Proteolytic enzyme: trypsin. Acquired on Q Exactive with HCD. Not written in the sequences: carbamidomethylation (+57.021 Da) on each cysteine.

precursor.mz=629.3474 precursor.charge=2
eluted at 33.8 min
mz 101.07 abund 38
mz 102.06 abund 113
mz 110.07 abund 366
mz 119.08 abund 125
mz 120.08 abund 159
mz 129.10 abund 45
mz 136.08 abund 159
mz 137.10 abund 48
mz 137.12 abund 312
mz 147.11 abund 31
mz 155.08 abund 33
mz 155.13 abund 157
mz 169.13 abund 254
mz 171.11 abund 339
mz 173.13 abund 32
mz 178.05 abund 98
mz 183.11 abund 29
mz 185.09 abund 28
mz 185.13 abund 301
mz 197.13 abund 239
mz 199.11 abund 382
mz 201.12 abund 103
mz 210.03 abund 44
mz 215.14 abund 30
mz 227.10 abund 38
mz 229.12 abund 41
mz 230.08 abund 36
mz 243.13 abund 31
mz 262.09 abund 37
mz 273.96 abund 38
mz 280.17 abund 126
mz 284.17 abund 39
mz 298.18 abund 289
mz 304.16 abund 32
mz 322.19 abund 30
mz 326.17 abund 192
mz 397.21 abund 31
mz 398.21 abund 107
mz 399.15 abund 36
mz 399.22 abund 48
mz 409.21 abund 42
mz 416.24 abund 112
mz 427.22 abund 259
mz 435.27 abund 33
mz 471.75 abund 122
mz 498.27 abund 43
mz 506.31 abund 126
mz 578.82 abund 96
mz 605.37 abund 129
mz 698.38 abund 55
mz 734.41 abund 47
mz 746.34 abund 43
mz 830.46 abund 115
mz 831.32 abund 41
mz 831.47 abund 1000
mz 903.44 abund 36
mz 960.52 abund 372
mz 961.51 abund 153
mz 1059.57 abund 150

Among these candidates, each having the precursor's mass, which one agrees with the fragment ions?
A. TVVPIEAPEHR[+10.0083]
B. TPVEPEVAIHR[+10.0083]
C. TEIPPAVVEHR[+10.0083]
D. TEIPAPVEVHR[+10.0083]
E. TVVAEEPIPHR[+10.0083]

B fits best. Match counts for b and y ions: 4 for A, 14 for B, 3 for C, 3 for D and 4 for E.

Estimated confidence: 99%
Labelled peaks: y7 831.47, b2 199.11, y8 960.52, imm(H) 110.07, a2 171.11, y1 185.13, b3 298.18, b4 427.22, internal PV-CO 169.13, internal PV 197.13, internal PVE 326.17, y9 1059.57, y5 605.37, b3-H2O 280.17, y4 506.31, y8-H2O(2+) 471.75, imm(E) 102.06, y7(2+) 416.24, internal VE-CO 201.12, y10(2+) 578.82, a4 399.22, y6 734.41, b4-H2O 409.21, internal VE 229.12, internal EP 227.10, y3 435.27, internal PEVA 397.21, y2 322.19